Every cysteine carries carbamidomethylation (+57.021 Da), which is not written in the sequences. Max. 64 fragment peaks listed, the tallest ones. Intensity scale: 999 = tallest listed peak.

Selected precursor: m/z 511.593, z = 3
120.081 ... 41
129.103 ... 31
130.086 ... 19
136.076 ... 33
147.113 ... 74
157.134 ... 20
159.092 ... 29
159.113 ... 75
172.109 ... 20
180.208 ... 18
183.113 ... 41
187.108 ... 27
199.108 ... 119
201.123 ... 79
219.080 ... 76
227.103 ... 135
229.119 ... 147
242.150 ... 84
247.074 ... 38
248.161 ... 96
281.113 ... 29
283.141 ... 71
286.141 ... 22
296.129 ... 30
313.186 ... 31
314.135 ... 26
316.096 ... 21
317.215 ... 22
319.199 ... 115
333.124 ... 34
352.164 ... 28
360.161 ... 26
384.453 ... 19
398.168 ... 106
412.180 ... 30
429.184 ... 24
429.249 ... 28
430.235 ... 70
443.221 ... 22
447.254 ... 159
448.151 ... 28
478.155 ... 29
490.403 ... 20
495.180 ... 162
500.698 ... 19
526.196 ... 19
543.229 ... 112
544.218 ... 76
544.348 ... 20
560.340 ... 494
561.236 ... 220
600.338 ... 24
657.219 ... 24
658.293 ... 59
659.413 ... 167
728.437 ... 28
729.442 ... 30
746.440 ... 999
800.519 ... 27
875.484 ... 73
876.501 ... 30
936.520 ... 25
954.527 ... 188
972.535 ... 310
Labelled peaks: 147.113 [y1], 248.161 [y2], 319.199 [y3], 447.254 [y4], 560.340 [y5], 659.413 [y6], 746.440 [y7], 875.484 [y8], 972.535 [y9], 229.119 [b2], 360.161 [b3], 561.236 [b5], 658.293 [b6], 129.103 [y1-H2O], 130.086 [y1-NH3], 429.249 [y4-H2O], 430.235 [y4-NH3], 728.437 [y7-H2O], 954.527 [y9-H2O], 429.184 [b4-H2O], 543.229 [b5-H2O], 201.123 [a2], 159.113 [internal-SV-CO], 187.108 [internal-SV], 199.108 [internal-PE-CO], 219.080 [internal-MS], 227.103 [internal-PE], 242.150 [internal-LQ], 247.074 [internal-DM], 313.186 [internal-LQA], 314.135 [internal-PES], 333.124 [internal-MSN], 448.151 [internal-DMSN]
Proposed peptide: LDMSNPESVLQATK
Probability correct: 99%
Theoretical neutral mass: 1531.7552 Da | Share of listed intensity explained: 79% | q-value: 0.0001

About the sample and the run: The study's record names Spodoptera frugiperda and Trichoplusia ni. Sample conditions: strain: High Five; material: cells; extract: tryptic peptides, high pH reversed-phase prefractionated; method: MaxQuant Andromeda peak list, HCD FTMS. Enzyme: trypsin. Processing: isotope clusters collapsed and converted to charge 1; other peaks left as measured.